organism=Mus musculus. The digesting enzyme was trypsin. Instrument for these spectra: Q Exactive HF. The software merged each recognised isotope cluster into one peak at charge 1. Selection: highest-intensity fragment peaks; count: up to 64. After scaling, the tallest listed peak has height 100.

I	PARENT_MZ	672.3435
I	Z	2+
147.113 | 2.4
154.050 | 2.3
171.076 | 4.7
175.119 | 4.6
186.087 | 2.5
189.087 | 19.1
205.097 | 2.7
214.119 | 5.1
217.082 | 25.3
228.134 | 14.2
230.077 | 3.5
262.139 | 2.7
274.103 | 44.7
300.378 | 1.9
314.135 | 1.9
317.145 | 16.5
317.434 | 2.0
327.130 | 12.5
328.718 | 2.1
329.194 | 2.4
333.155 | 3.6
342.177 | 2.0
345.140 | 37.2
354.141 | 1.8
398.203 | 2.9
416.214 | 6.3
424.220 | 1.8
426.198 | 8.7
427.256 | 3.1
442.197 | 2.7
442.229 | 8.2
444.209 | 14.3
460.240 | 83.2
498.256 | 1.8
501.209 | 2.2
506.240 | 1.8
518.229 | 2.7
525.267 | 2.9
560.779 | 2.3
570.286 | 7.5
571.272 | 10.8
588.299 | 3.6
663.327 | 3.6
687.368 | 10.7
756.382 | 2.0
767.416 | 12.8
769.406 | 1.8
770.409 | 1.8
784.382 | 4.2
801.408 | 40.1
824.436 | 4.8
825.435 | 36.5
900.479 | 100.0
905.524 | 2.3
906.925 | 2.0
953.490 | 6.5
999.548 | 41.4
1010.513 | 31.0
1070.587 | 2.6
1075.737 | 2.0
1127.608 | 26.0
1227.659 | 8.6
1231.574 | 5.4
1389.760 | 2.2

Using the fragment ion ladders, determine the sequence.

With m/z 672.3435 and charge 2+, the precursor has a neutral mass of 1342.672 Da.

y series, reading in from the C-terminus, initial value water plus a proton (19.018):
y1 147.113: +128.095 = K
y2 262.139: +115.026 = D
y4 460.240: +198.101 = possibly P + T (order not shown)
y5 588.299: +128.059 = Q
y6 687.368: +99.069 = V
y7 801.408: +114.040 = N
y8 900.479: +99.071 = V
y9 999.548: +99.069 = V
y10 1070.587: +71.039 = A
y11 1127.608: +57.021 = G
From the last y ion to the intact peptide (MH+): 216.07 = possibly D + T, or E + S (order not shown)

b ladder (N-terminus first), start = proton (1.007):
b2 217.082: +216.075 = possibly C + L/I, or D + T, or E + S (order not shown)
b3 274.103: +57.021 = G
b4 345.140: +71.037 = A
b5 444.209: +99.069 = V
b 756.382: +312.173 = residues not identified by this step

What the steps support is [216.075]GAVVNVQ[198.101]DK; they leave the rest open.

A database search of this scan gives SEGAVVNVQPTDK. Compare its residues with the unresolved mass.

The gap of 216.075 is SE, calculated 216.075.
The gap of 198.101 is PT, calculated 198.100.
The whole peptide comes to 1342.673 Da, against 1342.672 measured.

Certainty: 0.99
Assignments: y1 at 147.113, a2 at 189.087, internal-VN at 214.119, b2 at 217.082, internal-VQ at 228.134, y2 at 262.139, b3 at 274.103, internal-PTD at 314.135, a4 at 317.145, b4-H2O at 327.130, internal-NVQ at 342.177, b4 at 345.140, a5 at 416.214, b5-H2O at 426.198, internal-QPTD at 442.197, y4-H2O at 442.229, b5 at 444.209, y4 at 460.240, b6-H2O at 525.267, y5-H2O at 570.286, y5-NH3 at 571.272, y5 at 588.299, y6 at 687.368, b8 at 756.382, y7-NH3 at 784.382, y7 at 801.408, y8 at 900.479, y9 at 999.548, y10 at 1070.587, y11 at 1127.608